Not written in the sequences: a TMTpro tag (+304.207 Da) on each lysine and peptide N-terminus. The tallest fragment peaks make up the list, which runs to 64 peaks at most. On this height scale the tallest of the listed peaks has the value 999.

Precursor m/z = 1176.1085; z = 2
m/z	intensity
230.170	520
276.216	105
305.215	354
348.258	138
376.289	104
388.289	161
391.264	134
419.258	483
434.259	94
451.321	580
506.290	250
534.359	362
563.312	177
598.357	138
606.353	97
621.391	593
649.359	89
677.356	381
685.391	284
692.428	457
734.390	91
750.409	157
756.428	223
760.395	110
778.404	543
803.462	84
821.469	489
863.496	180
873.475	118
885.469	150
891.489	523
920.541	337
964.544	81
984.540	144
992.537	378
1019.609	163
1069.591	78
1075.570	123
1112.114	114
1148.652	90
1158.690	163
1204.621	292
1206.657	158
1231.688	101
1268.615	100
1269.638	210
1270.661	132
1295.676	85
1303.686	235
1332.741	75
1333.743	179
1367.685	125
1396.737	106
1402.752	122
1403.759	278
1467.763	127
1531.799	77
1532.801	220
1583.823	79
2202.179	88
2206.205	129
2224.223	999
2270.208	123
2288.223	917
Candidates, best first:
1. NSGNTLTM(ox)EVVEASM(ox)K (99%)
Modifications: oxidation on M8 and oxidation on M15; Calculated mass: 2350.2005 Da; Bonds covered: 14 of 15; Order not fixed by the main ion series: M8-E9
Assigned peaks: 305.215 (whole tag); 391.264 (a1); 419.258 (b1); 451.321 (y1); 506.290 (b2); 534.359 (y2-CH4SO); 563.312 (b3); 598.357 (y2); 621.391 (y3-CH4SO); 649.359 (a4); 677.356 (b4); 685.391 (y3); 692.428 (y4-CH4SO); 750.409 (a5); 756.428 (y4); 760.395 (b5-H2O); 778.404 (b5); 821.469 (y5-CH4SO); 863.496 (a6); 873.475 (b6-H2O); 885.469 (y5); 891.489 (b6); 920.541 (y6-CH4SO); 964.544 (a7); 984.540 (y6); 992.537 (b7); 1019.609 (y7-CH4SO); 1075.570 (b8-CH4SO); 1148.652 (y8-CH4SO); 1204.621 (b9-CH4SO); 1268.615 (b9); 1303.686 (b10-CH4SO); 1367.685 (b10); 1396.737 (y10-CH4SO); 1402.752 (b11-CH4SO); 1531.799 (b12-CH4SO)

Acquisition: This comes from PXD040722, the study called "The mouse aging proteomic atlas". The sample was sourced from Mus musculus. Experimental condition: strain: C57BL/6J; genotype: wild type; mixed in run: ages 6, 15, 24 and 30 months. Protease: trypsin. Acquisition was done on Orbitrap Fusion Lumos.